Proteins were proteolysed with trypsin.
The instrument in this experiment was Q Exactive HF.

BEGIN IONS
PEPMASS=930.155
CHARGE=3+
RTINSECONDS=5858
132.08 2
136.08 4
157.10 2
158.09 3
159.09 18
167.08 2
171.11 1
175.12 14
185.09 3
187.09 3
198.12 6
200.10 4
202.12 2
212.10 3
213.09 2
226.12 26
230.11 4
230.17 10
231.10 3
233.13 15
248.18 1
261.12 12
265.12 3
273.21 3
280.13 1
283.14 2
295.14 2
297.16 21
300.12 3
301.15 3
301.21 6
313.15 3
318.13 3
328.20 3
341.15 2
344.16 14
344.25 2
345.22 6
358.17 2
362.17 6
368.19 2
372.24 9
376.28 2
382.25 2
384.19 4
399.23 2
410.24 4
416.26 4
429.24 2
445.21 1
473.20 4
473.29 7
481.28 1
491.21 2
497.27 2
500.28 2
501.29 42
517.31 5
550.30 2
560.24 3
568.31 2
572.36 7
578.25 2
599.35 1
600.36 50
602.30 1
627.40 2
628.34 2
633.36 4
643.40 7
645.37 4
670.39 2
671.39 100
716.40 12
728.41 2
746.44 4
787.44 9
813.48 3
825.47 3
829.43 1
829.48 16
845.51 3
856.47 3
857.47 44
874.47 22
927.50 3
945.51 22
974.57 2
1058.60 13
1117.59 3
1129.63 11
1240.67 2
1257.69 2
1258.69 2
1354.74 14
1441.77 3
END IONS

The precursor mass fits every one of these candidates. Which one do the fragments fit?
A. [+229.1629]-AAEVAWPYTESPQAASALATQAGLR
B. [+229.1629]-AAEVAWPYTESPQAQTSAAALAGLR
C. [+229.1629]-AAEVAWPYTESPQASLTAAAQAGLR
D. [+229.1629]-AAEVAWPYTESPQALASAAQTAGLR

Option: D; peptide: [+229.1629]-AAEVAWPYTESPQALASAAQTAGLR.

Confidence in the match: 99%
Peak assignments:
imm(Y): 136.08
internal SP-CO: 157.10
y1-NH3: 158.09
imm(W): 159.09
internal SP-H2O: 167.08
internal VA: 171.11
y1: 175.12
internal SP: 185.09
internal PQ-CO: 198.12
internal QA: 200.10
internal QT-CO: 202.12
internal QT-H2O: 212.10
internal TE-H2O: 213.09
internal PQ: 226.12
internal QT: 230.11
tag ion: 230.17
internal TE: 231.10
internal PY-CO: 233.13
internal PY: 261.12
internal YT: 265.12
a1: 273.21
internal AQT-H2O: 283.14
internal SPQ-H2O: 295.14
internal PQA: 297.16
internal TES-H2O: 300.12
internal AQT: 301.15
b1: 301.21
internal SPQ: 313.15
internal TES: 318.13
y3-NH3: 328.20
internal PYT-H2O: 344.16
a2: 344.25
y3: 345.22
internal SAAQ: 358.17
internal PYT: 362.17
b2: 372.24
internal SPQA: 384.19
y4-NH3: 399.23
internal PQAL: 410.24
y4: 416.26
a3: 473.29
internal PQALA: 481.28
internal PYTE: 491.21
y5-NH3: 500.28
b3: 501.29
y5: 517.31
internal PQALAS: 568.31
a4: 572.36
internal PYTES: 578.25
b4: 600.36
y6-NH3: 628.34
a5: 643.40
y6: 645.37
b5: 671.39
y7: 716.40
y8: 787.44
a6: 829.48
y9-H2O: 856.47
b6: 857.47
y9: 874.47
y10-H2O: 927.50
y10: 945.51
y11: 1058.60
b8: 1117.59
y12: 1129.63
y13-NH3: 1240.67
y13: 1257.69
y13 13C: 1258.69
y14: 1354.74
y15: 1441.77